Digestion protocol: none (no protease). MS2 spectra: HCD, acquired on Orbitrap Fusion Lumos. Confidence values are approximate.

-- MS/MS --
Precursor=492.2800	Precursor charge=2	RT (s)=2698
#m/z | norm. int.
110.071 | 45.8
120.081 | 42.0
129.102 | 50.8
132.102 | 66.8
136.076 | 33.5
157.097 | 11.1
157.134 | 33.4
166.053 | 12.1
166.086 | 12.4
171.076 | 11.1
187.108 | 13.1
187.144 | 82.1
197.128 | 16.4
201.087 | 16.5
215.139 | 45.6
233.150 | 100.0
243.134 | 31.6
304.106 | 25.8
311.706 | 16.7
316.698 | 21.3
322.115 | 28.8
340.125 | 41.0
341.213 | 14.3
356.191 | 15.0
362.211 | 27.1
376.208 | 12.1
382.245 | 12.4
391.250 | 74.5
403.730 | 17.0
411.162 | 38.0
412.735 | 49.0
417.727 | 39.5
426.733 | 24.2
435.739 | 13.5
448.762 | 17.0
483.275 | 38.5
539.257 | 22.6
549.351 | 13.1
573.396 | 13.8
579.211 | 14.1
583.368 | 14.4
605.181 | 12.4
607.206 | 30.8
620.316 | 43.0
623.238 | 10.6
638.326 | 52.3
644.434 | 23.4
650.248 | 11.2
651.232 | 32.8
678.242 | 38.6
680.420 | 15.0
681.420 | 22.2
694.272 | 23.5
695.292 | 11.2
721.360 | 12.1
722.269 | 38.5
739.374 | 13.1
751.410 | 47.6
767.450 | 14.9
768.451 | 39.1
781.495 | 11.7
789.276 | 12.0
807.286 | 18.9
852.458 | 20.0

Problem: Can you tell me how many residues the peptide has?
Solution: Its length is 9 residues.

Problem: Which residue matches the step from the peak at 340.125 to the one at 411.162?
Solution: Delta = 71.037; match: alanine (A) (residue mass 71.037).

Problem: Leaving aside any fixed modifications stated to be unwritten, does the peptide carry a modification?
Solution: The answer is no.

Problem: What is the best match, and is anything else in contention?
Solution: SDHAKVLTL, probability 99%

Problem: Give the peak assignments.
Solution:
132.10  y1
233.15  y2
573.40  y5
644.43  y6
781.50  y7
391.25  y7++
448.76  y8++
340.13  b3
411.16  b4
539.26  b5
638.33  b6
751.41  b7
376.21  b7++
852.46  b8
426.73  b8++
215.14  y2-H2O
382.25  y7-H2O++
322.12  b3-H2O
620.32  b6-H2O
417.73  b8-H2O++
483.28  p-H2O++
110.07  imm. H

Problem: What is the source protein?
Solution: Eukaryotic translation initiation factor 5 (EIF5, P55010), residues 220 to 228.

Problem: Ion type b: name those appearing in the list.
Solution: b3, b4, b5, b6, b7 and b8.